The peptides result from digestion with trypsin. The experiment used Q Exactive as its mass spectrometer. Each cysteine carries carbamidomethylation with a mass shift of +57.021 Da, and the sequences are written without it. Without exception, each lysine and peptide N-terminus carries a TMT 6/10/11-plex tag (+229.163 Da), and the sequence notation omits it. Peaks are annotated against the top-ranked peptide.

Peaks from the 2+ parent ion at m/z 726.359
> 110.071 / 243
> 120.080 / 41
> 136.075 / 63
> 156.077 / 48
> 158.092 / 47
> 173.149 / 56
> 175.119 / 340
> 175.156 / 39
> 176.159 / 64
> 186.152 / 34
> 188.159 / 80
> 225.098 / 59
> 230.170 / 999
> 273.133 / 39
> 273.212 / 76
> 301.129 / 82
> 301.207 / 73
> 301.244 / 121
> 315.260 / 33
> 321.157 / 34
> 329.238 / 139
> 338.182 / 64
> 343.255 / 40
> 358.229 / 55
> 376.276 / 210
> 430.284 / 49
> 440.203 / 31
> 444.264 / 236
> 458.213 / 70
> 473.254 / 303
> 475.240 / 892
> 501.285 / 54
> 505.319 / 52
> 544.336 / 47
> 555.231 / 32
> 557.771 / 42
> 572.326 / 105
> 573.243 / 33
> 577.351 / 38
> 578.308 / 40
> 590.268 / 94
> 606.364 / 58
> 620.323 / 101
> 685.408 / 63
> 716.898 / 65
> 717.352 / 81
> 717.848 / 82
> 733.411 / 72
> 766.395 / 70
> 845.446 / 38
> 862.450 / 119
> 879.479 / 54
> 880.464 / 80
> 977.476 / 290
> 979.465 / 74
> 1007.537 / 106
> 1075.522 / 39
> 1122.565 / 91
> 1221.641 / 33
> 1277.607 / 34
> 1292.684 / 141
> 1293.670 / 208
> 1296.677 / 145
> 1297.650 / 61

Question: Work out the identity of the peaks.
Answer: 175.119 = y1+; 338.182 = y2+; 475.240 = y3+; 590.268 = y4+; 979.465 = y7+; 301.207 = b1+; 358.229 = b2+; 473.254 = b3+; 620.323 = b4+; 733.411 = b5+; 862.450 = b6+; 977.476 = b7+; 557.771 = b8++; 1277.607 = b9+; 158.092 = y1-NH3+; 321.157 = y2-NH3+; 458.213 = y3-NH3+; 573.243 = y4-NH3+; 273.212 = a1+; 717.352 = parent-H2O++; 717.848 = parent-NH3++; 273.133 = internal HY-CO; 301.129 = internal HY; 110.071 = Imm-H; 120.080 = Imm-F; 136.075 = Imm-Y; 230.170 = whole tag

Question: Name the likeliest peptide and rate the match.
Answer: AGDFLEN[+0.9840]HYR
Match probability: 0.99
Alternative assignments: none in contention

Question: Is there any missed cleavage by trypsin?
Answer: Missed cleavages: none.